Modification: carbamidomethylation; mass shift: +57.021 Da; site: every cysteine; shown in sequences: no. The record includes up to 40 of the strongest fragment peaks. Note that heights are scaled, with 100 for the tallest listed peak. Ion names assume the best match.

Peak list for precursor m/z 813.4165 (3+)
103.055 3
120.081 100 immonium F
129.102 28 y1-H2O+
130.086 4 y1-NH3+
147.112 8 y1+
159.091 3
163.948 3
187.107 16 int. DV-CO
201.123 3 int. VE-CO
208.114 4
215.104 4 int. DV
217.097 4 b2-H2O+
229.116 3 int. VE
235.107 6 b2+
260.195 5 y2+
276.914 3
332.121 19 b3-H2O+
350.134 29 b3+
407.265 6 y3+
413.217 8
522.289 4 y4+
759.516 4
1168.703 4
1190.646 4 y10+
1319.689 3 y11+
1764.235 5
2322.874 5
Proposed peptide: FSDVAGVDEAKEELVEVVDFLK [0.90]
Modifications: none; Molecular formula: C110H172N24O38; Error: +0.5 ppm; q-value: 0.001; Order not fixed by the main ion series: F1-S2, V4-K11, E13-V18

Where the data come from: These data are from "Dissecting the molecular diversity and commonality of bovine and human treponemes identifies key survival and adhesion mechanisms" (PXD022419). Recorded for this sample: material: cell pellet. The proteins had been digested by trypsin. The instrument used was Q Exactive.